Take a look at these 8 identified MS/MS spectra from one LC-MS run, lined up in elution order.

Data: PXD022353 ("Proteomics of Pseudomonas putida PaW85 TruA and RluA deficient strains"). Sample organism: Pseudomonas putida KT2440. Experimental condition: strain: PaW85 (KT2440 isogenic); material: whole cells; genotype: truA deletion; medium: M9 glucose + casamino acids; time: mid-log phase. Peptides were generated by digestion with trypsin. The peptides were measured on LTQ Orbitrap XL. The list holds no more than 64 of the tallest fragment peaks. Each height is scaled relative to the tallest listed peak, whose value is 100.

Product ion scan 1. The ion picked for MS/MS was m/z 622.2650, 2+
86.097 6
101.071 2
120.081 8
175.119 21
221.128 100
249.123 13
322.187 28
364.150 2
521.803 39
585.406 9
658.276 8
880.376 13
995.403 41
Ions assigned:
120.08  immonium F
175.12  y1
221.13  a2
249.12  b2
322.19  y2
364.15  b3
880.38  y8
995.40  y9
Top hit: TFDGSDPSDFR
Confidence: 0.90
Alternatives: n/a
Mods: none
Bonds covered: 4 of 10
Protein's organism: Pseudomonas putida

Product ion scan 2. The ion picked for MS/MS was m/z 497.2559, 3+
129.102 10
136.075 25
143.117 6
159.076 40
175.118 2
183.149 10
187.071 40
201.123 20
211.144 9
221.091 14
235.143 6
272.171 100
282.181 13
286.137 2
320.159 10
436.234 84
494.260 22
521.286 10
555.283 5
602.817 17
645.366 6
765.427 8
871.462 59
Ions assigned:
129.10  y1-H2O
136.08  immonium Y
159.08  a2
183.15  int(LP-CO)
187.07  b2
211.14  int(LP)
221.09  int(YG)
286.14  b3
320.16  int(VYG)
436.23  y7 2+
521.29  y9 2+
602.82  y10 2+
645.37  y5
871.46  y7
Top hit: DAVYGLPEVNREK
Confidence: 0.90
Alternatives: n/a
Mods: none
Bonds covered: 5 of 12
Protein's organism: Pseudomonas putida

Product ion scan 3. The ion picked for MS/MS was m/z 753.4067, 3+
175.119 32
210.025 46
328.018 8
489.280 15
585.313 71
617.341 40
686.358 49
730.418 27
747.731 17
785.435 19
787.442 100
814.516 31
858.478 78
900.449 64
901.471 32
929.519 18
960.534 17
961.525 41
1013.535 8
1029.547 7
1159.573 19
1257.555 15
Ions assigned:
175.12  y1
489.28  y4
617.34  y5
730.42  y6
747.73  precursor-NH3 3+
787.44  y7
858.48  y8
929.52  y9
1029.55  y20 2+
1159.57  y11
Top hit: LSSGLKINSAKDDAAGLQISNR
Confidence: 0.90
Alternatives: n/a
Mods: none
Bonds covered: 9 of 21
Protein's organism: Pseudomonas putida

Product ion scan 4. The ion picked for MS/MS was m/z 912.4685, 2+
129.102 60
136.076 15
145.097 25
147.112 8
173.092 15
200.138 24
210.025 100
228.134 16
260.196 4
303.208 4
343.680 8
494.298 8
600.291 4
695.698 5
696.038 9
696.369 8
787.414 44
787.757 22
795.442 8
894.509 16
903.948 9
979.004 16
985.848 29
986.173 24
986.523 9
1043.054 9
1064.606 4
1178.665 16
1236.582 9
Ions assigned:
129.10  y1-H2O
136.08  immonium Y
147.11  y1
260.20  y2
494.30  y4
600.29  b12 2+
696.37  y6
795.44  y7
894.51  y8
903.95  precursor-NH3 2+
1064.61  y10
1178.67  y11
Top hit: GTEDDKNGIVVAMYALK
Confidence: 0.90
Alternatives: n/a
Mods: none
Bonds covered: 9 of 16
Protein's organism: Pseudomonas putida

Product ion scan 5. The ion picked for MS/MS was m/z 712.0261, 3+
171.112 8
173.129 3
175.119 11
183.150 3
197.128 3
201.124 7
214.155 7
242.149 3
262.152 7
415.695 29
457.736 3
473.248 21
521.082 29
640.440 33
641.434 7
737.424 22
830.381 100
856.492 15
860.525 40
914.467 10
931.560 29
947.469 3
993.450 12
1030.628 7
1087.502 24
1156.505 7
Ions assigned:
173.13  int(LS-CO)
175.12  y1
201.12  int(LS)
214.16  a2
242.15  b2
262.15  y2
415.70  y7 2+
473.25  y4
737.42  b7
830.38  y7
993.45  y8
1156.51  y9
Top hit: QLPPTLSLQYYPMEPNSR
Confidence: 0.90
Alternatives: n/a
Mods: none
Bonds covered: 8 of 17
Protein's organism: Pseudomonas putida

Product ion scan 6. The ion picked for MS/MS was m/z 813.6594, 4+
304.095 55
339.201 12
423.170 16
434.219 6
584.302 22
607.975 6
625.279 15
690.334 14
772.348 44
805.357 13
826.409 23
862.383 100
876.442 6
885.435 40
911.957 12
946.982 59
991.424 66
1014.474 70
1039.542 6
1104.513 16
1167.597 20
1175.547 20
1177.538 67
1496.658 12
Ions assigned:
339.20  int(PLQ)
434.22  y3
584.30  b15 3+
607.98  b16 3+
690.33  y5
805.36  y6
826.41  b14 2+
862.38  y7
946.98  b17 2+
991.42  y8
1104.51  y9
1175.55  y10
Top hit: IKSYHDYGTFTPLQVAAIAALEGDQQC(+57.02)VR
Confidence: 0.90
Alternatives: n/a
Mods: carbamidomethylation on C27
Bonds covered: 11 of 28
Protein's organism: Pseudomonas putida

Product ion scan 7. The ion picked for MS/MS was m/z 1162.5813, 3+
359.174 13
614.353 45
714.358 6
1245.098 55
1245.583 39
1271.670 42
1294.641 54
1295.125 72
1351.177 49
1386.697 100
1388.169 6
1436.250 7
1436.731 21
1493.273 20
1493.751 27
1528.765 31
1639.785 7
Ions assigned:
359.17  b3
614.35  y5
714.36  b7
1245.10  y21 2+
1271.67  y10
1294.64  b24 2+
1351.18  y23 2+
1386.70  y24 2+
1436.25  y25 2+
1493.27  y26 2+
1528.77  y27 2+
Top hit: LMNAANVAIVSAYNDMLSAHQPYLHFPEQIK
Confidence: 0.90
Alternatives: n/a
Mods: none
Bonds covered: 10 of 30
Protein's organism: Pseudomonas putida

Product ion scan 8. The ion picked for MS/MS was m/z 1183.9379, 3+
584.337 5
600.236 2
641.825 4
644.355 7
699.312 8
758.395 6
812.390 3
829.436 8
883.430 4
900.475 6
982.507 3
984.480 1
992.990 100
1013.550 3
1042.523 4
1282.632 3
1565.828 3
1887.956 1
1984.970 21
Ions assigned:
584.34  b5
644.36  y5
699.31  int(PQDC(+57.02)VV)
758.40  y6
829.44  y7
883.43  y8-NH3
900.48  y8
984.48  y17-NH3 2+
992.99  y17 2+
1013.55  y9
1042.52  y18 2+
1282.63  b11
1565.83  b14
1887.96  y16
1984.97  y17
Top hit: IQTLQPQDC(+57.02)VVLAVPPQQFENMLAANPVLC(+57.02)R
Confidence: 0.90
Alternatives: n/a
Mods: carbamidomethylation on C9 and carbamidomethylation on C30
Bonds covered: 10 of 30
Protein's organism: Pseudomonas putida